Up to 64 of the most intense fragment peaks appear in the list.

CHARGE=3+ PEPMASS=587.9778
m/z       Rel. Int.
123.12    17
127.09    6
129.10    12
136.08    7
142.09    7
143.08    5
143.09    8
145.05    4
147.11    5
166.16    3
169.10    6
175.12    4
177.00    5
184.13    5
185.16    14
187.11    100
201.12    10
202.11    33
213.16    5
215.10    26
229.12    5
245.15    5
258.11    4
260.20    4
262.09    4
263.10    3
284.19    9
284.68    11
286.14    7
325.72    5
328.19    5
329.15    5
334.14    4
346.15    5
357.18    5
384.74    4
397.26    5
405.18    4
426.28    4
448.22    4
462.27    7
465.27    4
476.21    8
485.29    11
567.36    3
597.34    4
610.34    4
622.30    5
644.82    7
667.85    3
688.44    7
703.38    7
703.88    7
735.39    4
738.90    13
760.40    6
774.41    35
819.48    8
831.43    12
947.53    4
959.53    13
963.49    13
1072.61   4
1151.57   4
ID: DVAAADFIKAYAEHLK - high, 99%
Elemental formula: C81H124N20O24; Calculated monoisotopic mass: 1760.9097 Da; Intensity explained: 51%; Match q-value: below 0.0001; Observed mass: 1760.912 Da
Assigned peaks: y1 +K at 147.11 | y2 +L at 260.20 | y3 +H at 397.26 | y5 +AE at 597.34 | y6 +Y at 760.40 | y7 +A at 831.43 | y8 +K at 959.53 | y9 +I at 1072.61 | y11²⁺ +DF at 667.85 | y12²⁺ +A at 703.38 | y13²⁺ +A at 738.90 | y14²⁺ +A at 774.41 | b2 +DV at 215.10 | b3 +A at 286.14 | b4 +A at 357.18 | y1-H2O at 129.10 | a2 at 187.11 | int AA at 143.08 | int AAD at 258.11 | int AAAD at 329.15 | int ADF at 334.14 | int AADF at 405.18 | imm(Y) at 136.08 | y12²⁺ M+1 at 703.88
Apparently also in the isolation window: VIDLIC[+57.0215]PFAK [z=2] - b2 at 213.16 | b3 at 328.19 | y4 at 462.27 | y5 at 622.30 | y6 at 735.39 | y8 at 963.49

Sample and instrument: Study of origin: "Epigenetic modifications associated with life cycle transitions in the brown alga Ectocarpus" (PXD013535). The sample is from Ectocarpus siliculosus. The study surveys histone post-translational modifications in the brown alga Ectocarpus by mass spectrometry of gel-purified histones. It combines this census with ChIP-seq and RNA-seq of sporophyte and gametophyte generations to relate histone marks to generation-biased gene expression. The deposited runs are identification runs. Sample conditions: strain: Ec32; material: histones from isolated nuclei; extract: acid-extracted histones, SDS-PAGE gel band, protease digest. Digestion was done with trypsin. Recorded with HCD fragmentation (instrument: Q Exactive HF-X).